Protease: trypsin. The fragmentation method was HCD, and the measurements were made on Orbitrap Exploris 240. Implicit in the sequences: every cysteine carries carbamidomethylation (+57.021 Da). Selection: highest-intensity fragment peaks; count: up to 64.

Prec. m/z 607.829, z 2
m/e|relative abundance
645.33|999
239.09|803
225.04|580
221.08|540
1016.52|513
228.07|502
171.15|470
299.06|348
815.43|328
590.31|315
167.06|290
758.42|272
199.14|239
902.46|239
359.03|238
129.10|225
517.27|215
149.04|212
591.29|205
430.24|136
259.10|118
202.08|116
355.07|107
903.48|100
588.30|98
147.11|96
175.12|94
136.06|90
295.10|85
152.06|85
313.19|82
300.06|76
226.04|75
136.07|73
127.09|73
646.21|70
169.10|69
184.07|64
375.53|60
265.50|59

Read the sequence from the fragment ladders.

Precursor neutral mass is 1213.643 Da (m/z 607.829, charge state 2+).

The y-ion series, read from the C-terminus, with a start of 19.018 (water plus a proton):
y1 175.12: +156.10 = R
y 430.24: +255.12 = residues not identified by this step
y 517.27: +87.03 = S
y 588.30: +71.03 = A
y 645.33: +57.03 = G
y 758.42: +113.09 = L/I
y 815.43: +57.01 = G
y 902.46: +87.03 = S
y 1016.52: +114.06 = N
Interval from the last y ion to the full peptide (MH+): 198.13 = tentatively V + V

In the b series, reading runs from the N-terminus and begins at a proton (1.007):
b2 199.14: +198.13 = tentatively V + V
b3 313.19: +114.05 = N

That gives <gap 198.13>NSGLGAS<gap 255.12>R; these steps do not settle the rest. L stands for leucine or isoleucine, which have the same mass.

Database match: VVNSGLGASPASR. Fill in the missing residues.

VV accounts for the 198.13 gap (calc. 198.137).
PAS accounts for the 255.12 gap (calc. 255.122).
Total: 1213.641 Da calculated, 1213.643 Da from the precursor.

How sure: very high, 99%
Assigned peaks: 175.12 [y1]; 430.24 [y4]; 517.27 [y5]; 588.30 [y6]; 645.33 [y7]; 758.42 [y8]; 815.43 [y9]; 902.46 [y10]; 1016.52 [y11]; 199.14 [b2]; 313.19 [b3]; 171.15 [a2]; 259.10 [NSG internal]